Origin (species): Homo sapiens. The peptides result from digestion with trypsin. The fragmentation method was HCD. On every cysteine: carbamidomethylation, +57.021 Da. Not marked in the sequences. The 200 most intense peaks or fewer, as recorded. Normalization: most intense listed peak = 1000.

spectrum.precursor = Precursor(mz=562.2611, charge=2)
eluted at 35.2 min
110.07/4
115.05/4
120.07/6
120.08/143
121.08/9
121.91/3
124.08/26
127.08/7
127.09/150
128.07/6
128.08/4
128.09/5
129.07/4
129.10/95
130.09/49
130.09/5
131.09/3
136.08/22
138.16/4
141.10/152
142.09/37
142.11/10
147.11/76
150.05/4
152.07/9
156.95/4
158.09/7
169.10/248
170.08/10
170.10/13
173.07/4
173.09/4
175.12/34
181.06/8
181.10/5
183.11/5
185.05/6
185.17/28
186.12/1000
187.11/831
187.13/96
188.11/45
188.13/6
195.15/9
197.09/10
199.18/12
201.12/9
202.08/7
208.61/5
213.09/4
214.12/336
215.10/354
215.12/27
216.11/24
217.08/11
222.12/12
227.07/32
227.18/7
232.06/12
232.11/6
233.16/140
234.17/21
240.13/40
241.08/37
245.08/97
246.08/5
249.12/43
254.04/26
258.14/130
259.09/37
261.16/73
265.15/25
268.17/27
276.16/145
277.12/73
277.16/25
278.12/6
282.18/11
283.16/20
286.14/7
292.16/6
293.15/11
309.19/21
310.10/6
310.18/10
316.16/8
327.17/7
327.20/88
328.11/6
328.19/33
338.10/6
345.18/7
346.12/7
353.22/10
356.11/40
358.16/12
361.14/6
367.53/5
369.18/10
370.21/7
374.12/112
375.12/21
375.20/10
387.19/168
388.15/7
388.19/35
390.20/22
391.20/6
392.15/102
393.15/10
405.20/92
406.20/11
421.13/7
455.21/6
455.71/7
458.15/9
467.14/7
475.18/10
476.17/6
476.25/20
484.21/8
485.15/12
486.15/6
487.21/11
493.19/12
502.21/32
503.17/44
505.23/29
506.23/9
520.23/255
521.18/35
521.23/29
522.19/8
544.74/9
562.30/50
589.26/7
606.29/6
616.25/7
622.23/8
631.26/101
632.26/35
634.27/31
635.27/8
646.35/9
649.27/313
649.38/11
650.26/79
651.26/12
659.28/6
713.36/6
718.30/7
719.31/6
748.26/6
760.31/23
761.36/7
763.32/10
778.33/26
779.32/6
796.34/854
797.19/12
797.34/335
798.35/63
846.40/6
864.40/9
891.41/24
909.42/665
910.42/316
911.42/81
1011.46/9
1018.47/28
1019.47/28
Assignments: imm(F) = 120.08, imm(F)+i = 121.08, y1-H2O = 129.10, y1-NH3 = 130.09, y1-NH3+i = 131.09, y1 = 147.11, a2 = 187.11, a2+i = 188.11, b2-H2O = 197.09, b2 = 215.10, b2+i = 216.11, int ED-CO = 217.08, int ED-H2O = 227.07, int IF-CO = 233.16, int IF-CO+i = 234.17, int EE-H2O = 241.08, int ED = 245.08, int ED+i = 246.08, int FE-CO = 249.12, y2-H2O = 258.14, int EE = 259.09, int IF = 261.16, y2 = 276.16, int FE = 277.12, y2+i = 277.16, int FE+i = 278.12, b3-H2O = 310.18, b3 = 328.19, int EDE-H2O = 356.11, int EDE = 374.12, int EDE+i = 375.12, y3-H2O = 387.19, y3-H2O+i = 388.19, int IFE = 390.20, int IFE+i = 391.20, int FED = 392.15, int FED+i = 393.15, y3 = 405.20, y3+i = 406.20, y7^2 = 455.21, y4-H2O = 502.21, int IFED = 505.23, int IFED+i = 506.23, y4 = 520.23, int FEDE = 521.18, y4+i = 521.23, int FEDE+i = 522.19, y5-H2O = 631.26, y5-H2O+i = 632.26, y5 = 649.27, y6-H2O = 778.33, y6 = 796.34, y6+i = 797.34, y6+2i = 798.35, y7-H2O = 891.41, y7 = 909.42, y7+i = 910.42, y7+2i = 911.42
Rank 1: N(deam)VIFEDEEK
Conf.: high, 98%
Calculated mass: 1122.5081 Da | Share of listed intensity explained: 66% | Bonds covered: 7 of 8 | Protein: ADP-ribosylation factor-binding protein GGA1 (GGA1, Q9UJY5) | Protein's organism: Homo sapiens | Measured neutral mass: 1122.508 Da | Residues whose order the peaks leave open: N1-V2